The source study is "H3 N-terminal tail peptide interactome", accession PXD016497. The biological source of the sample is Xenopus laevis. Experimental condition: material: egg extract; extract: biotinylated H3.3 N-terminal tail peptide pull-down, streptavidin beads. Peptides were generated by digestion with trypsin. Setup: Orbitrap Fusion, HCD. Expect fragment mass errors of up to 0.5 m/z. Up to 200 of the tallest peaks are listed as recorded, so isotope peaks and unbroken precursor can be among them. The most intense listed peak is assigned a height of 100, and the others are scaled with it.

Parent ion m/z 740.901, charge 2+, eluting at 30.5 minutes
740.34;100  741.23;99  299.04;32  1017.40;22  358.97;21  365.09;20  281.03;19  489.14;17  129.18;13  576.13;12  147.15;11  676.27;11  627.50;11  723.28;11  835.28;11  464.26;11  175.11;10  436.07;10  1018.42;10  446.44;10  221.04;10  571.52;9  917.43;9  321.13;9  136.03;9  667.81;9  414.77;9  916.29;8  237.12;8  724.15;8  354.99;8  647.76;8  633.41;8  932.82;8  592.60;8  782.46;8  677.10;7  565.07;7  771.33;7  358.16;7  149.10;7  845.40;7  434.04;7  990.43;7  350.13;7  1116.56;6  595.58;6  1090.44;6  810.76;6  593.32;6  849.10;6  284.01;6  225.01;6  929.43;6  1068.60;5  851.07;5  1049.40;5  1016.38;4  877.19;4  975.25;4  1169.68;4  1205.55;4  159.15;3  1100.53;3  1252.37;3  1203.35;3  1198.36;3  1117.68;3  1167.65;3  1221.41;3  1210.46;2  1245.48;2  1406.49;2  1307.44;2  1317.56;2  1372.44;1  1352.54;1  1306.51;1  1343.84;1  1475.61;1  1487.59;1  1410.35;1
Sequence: LNHVTAGLVSPNMK
Estimated confidence: 0.99
Molecular formula: C64H109N19O19S | Theoretical neutral mass: 1479.7868 Da | Explained intensity: 22% | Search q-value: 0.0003 | Precursor neutral mass: 1479.787 Da | Order taken from the database: L1-N2, G7-V9, P11-M13
Assignments: y10+ (1017.40), b3+ (365.09), y4+ (489.14), y5+ (576.13), y1+ (147.15), b7-NH3+ (676.27), y12++ (627.50), b4+ (464.26), y10+ iso1 (1018.42), b13++ (667.81), y9+ (916.29), b5+ (565.07), y7-NH3+ (771.33), y8+ (845.40), y11+ (1116.56), y11+ iso1 (1117.68), b13-NH3+ (1317.56), a13+ (1306.51)